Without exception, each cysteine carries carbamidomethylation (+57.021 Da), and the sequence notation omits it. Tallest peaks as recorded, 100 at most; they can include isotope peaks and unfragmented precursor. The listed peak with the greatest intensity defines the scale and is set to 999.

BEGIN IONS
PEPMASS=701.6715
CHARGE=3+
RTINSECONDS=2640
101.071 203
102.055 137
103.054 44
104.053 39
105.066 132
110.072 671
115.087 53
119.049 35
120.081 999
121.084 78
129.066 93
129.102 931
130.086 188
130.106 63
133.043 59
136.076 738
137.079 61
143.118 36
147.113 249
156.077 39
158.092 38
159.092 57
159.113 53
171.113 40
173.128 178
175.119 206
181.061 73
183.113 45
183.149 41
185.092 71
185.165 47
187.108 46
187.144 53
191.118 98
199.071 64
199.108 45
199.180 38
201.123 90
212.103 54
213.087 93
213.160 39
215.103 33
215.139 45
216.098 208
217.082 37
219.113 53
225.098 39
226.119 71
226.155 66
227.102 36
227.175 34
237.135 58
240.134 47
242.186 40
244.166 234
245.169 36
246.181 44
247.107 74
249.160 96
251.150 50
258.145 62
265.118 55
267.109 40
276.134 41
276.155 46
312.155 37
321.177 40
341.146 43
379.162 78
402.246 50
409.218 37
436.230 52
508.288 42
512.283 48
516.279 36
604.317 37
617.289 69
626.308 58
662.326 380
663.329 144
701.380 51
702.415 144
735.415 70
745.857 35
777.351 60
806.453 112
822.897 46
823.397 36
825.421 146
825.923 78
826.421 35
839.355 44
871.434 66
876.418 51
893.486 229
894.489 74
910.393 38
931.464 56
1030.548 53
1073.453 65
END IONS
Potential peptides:
- LSEEHQDAYHSANLVFSR, 98%
Modifications: none | Calculated monoisotopic mass: 2101.9817 Da | Precursor error: +5.2 ppm | Matched intensity: 42% | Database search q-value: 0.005 | Protein: Alpha-2-macroglobulin (A2M, Q7SIH1) | Protein's organism: Bos taurus | Neutral mass: 2101.993 Da | Order taken from the database: L1-S2, H5-D7, N13-L14, F16-S17
Identified fragments:
101.071	Imm-Q
102.055	Imm-E
110.072	Imm-H
120.081	Imm-F
121.084	Imm-F 13C
136.076	Imm-Y
137.079	Imm-Y 13C
158.092	y1-NH3
173.128	a2
175.119	y1
183.113	b2-H2O
201.123	b2
312.155	b3-H2O
409.218	y3
508.288	y4
735.415	y6
745.857	y13-NH3++
806.453	y7
822.897	y14++
823.397	y14++ 13C
839.355	b7
893.486	y8
894.489	y8 13C
910.393	b8
1030.548	y9
1073.453	b9

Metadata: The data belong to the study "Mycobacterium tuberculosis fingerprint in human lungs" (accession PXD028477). The study's record names Homo sapiens and Mycobacterium tuberculosis H37Rv. Sample conditions: material: exhaled breath condensate; extract: total protein, trypsin digest. Cleavage enzyme: trypsin. Acquisition instrument: Q Exactive HF-X.